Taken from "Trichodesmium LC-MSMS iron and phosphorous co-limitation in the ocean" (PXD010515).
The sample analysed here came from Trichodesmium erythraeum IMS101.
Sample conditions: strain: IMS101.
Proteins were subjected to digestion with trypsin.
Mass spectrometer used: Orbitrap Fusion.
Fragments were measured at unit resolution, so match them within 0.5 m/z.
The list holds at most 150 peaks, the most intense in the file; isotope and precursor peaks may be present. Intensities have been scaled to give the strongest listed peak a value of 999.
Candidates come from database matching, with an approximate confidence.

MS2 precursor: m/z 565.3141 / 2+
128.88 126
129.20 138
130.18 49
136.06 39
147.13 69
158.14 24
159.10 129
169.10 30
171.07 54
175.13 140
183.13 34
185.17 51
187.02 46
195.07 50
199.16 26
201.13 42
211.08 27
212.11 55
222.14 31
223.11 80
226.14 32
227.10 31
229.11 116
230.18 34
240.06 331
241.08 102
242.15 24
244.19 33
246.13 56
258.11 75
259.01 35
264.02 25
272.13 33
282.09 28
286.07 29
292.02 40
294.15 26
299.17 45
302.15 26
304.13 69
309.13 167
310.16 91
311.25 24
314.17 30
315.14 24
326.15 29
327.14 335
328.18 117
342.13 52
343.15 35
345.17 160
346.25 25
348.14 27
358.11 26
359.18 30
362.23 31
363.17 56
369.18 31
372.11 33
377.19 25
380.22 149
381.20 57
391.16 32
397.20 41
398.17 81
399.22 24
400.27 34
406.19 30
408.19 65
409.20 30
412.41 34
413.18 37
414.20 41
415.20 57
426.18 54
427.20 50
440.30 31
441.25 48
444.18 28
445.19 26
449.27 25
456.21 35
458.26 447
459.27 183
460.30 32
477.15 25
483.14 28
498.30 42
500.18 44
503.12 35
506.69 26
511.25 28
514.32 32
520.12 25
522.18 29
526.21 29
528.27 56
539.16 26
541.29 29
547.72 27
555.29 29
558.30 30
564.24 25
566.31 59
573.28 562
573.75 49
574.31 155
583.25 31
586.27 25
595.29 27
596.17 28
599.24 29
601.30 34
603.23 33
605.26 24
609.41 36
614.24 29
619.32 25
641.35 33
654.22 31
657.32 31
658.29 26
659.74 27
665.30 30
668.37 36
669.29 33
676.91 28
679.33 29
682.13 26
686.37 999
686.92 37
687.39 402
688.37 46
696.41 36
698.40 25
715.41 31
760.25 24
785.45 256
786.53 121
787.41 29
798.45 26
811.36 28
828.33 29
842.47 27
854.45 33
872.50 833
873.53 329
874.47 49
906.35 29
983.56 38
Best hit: EQSVLDLVAR (99%)
Elemental formula: C48H84N14O17 | Precursor mass error: -0.2 ppm | Share of listed intensity explained: 47% | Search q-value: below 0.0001 | Protein: Two component transcriptional regulator, LuxR family (Tery_4491, Q10W97) | Protein positions: 176-185 | Organism: Trichodesmium erythraeum
Explained peaks:
y(1)	175.13
y(2)-NH3	229.11
b(2)-H2O	240.06
y(2)	246.13
b(2)	258.11
b(3)-H2O or y(3)-H2O	327.14
y(3) or b(3)	345.17
b(4)-H2O	426.18
b(4)	444.18
y(4)	458.26
y(4) 13C	459.27
y(5)-H2O	555.29
y(5)	573.28
y(6)-H2O	668.37
y(6)	686.37
y(7)	785.45
y(7) 13C	786.53
y(8)-H2O	854.45
y(8)	872.50
y(8) 13C	873.53